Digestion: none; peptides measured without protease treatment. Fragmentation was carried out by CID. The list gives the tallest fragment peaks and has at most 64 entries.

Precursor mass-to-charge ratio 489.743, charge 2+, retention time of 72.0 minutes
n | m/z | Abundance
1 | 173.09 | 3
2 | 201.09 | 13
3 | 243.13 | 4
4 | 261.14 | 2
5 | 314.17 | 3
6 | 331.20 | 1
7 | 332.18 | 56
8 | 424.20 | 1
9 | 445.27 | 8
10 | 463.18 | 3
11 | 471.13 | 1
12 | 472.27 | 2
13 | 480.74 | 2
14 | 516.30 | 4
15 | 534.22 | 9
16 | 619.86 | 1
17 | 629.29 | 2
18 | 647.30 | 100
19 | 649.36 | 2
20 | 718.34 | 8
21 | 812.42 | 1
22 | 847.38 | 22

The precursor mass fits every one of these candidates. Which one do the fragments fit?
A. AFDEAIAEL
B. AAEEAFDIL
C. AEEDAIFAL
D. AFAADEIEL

Final answer: A, AFDEAIAEL.

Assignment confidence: very strong, 99%
Matched peaks:
m/z 173.09: internal EA-CO
m/z 201.09: internal EA
m/z 243.13: y2-H2O
m/z 261.14: y2
m/z 314.17: y3-H2O
m/z 332.18: y3
m/z 445.27: y4
m/z 463.18: b4
m/z 480.74: p-H2O^2
m/z 516.30: y5
m/z 534.22: b5
m/z 629.29: b6-H2O
m/z 647.30: b6
m/z 718.34: b7
m/z 847.38: b8